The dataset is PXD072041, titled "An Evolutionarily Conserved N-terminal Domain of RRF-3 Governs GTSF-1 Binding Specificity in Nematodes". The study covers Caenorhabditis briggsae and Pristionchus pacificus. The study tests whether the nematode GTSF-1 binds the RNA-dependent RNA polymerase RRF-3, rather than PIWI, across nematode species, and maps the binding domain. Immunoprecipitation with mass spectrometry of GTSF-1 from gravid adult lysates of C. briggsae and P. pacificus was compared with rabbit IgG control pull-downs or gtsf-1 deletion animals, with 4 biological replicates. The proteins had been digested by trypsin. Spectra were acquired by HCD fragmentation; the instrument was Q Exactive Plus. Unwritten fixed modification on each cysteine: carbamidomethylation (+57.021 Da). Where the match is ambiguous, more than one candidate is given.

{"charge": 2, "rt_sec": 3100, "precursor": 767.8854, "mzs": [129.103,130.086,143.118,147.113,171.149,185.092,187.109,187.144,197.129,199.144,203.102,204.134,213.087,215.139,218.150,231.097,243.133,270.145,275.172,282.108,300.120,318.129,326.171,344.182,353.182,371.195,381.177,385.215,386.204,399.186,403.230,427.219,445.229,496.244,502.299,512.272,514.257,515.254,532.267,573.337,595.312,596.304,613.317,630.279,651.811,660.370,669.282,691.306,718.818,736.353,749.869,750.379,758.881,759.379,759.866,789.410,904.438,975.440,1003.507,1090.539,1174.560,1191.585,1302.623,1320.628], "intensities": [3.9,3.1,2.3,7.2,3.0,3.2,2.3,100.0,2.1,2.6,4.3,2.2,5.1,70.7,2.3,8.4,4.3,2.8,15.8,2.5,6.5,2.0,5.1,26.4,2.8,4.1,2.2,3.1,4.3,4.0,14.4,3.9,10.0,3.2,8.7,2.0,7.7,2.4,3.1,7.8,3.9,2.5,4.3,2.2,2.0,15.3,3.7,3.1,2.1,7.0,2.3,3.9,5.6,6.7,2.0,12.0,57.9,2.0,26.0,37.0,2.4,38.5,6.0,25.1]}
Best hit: TLETSVDESAVQGAK
Confidence: 99%
Modified residues: none | Chemical formula: C63H107N17O27 | Calculated monoisotopic mass: 1533.7522 Da | Error: +2.6 ppm | Backbone bonds with an ion: 13 of 14 | Source protein: Peptidase (WBGene00116896, A0A2A6D0E2) | Location: 329-343 | Organism: Pristionchus pacificus | Observed mass: 1533.756 Da
Ions assigned:
ion	m/z
y_1-H2O	129.103
y_1-NH3	130.086
y_1	147.113
internal SV	187.109
a_2	187.144
b_2-H2O	197.129
internal ET-CO	203.102
internal ET-H2O	213.087
b_2	215.139
y_2	218.150
internal ET	231.097
internal LE	243.133
y_3	275.172
internal ETS-H2O	300.120
internal ETS	318.129
b_3-H2O	326.171
b_3	344.182
y_4-NH3	386.204
y_4	403.230
b_4-H2O	427.219
b_4	445.229
y_5	502.299
b_5-H2O	514.257
b_5	532.267
y_6	573.337
b_6-H2O	613.317
y_13-H2O^2	651.811
y_7	660.370
precursor-H2O^2	758.881
precursor-H2O^2+i	759.379
y_8	789.410
y_9	904.438
y_10	1003.507
y_11	1090.539
y_12-NH3	1174.560
y_12	1191.585
y_13-H2O	1302.623
y_13	1320.628